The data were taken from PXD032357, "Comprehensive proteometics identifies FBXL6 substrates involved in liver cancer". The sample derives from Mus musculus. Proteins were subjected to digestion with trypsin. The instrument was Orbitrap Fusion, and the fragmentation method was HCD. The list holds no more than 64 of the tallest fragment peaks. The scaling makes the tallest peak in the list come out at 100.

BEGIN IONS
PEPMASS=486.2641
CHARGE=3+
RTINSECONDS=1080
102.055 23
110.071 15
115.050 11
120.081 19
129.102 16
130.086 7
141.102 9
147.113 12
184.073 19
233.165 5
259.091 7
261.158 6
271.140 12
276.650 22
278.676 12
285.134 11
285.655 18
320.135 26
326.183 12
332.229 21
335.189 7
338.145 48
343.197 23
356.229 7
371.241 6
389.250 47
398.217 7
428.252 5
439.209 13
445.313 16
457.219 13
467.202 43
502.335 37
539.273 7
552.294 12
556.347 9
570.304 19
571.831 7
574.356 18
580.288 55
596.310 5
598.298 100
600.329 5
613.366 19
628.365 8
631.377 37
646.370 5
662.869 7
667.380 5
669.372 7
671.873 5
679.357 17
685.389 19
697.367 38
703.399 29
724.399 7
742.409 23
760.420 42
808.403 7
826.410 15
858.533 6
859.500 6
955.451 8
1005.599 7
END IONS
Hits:
1. EAHFLVEELK(gg)K (99%)
Calculated monoisotopic mass: 1455.7722 Da; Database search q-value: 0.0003; Taxon: Mus musculus; Neutral mass: 1455.770 Da; Order not shown by the fragments: E1-H3, F4-L5
Labelled peaks: a1 = 102.055, imm H = 110.071, imm F = 120.081, y1-H2O = 129.102, y1-NH3 = 130.086, y1 = 147.113, int(FL-CO) = 233.165, int(EE) = 259.091, int(FL) = 261.158, int(HF) = 285.134, b3-H2O = 320.135, b3 = 338.145, int(LK(gg)) = 356.229, y2-H2O = 371.241, y2 = 389.250, int(HFL) = 398.217, b4-H2O = 467.202, y3 = 502.335, a5 = 570.304, b5-H2O = 580.288, b5 = 598.298, y4-H2O = 613.366, y4 = 631.377, a6 = 669.372, b6-H2O = 679.357, b6 = 697.367, y5-H2O = 742.409, y5 = 760.420, b7-H2O = 808.403, b7 = 826.410, b8 = 955.451